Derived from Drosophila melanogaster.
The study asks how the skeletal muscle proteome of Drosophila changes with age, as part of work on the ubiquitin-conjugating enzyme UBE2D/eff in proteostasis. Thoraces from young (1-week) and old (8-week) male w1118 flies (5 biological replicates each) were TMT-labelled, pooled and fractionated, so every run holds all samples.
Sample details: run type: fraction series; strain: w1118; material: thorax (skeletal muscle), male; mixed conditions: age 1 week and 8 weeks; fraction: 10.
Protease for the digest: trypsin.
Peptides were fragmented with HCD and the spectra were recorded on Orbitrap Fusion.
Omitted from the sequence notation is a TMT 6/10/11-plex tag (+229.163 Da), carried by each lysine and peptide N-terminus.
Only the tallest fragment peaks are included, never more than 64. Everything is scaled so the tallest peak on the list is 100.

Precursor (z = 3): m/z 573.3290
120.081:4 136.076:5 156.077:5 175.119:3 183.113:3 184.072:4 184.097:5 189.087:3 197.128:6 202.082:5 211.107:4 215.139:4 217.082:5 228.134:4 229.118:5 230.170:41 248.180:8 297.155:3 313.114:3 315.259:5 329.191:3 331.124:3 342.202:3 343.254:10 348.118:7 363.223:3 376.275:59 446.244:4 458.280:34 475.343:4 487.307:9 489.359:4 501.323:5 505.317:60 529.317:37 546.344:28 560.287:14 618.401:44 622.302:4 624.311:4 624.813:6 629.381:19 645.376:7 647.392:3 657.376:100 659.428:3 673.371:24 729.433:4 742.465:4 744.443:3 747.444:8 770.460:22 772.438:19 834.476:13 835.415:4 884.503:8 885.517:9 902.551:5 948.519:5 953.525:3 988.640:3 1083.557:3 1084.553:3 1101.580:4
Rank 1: IDAQINSELEK
Match probability: 99%
Intensity explained: 70%
Bonds covered: 10 of 10
Source protein: Protein MEMO1 (dMEMO, Q9VG04)
Residues: 101-111
Protein's organism: Drosophila melanogaster
Observed mass: 1716.965 Da
Assignments:
184.072 → int(NS-H2O)
189.087 → int(SE-CO)
202.082 → int(NS)
217.082 → int(SE)
228.134 → int(IN)
230.170 → cleaved tag
313.114 → int(NSE-H2O)
315.259 → a1
331.124 → int(NSE)
343.254 → b1
376.275 → y1
458.280 → b2
487.307 → y2-H2O
501.323 → a3
505.317 → y2
529.317 → b3
618.401 → y3
629.381 → a4
657.376 → b4
729.433 → y4-H2O
742.465 → a5
747.444 → y4
770.460 → b5
834.476 → y5
884.503 → b6
948.519 → y6
953.525 → b7-H2O
1083.557 → b8-NH3
1084.553 → b8-NH3 isotope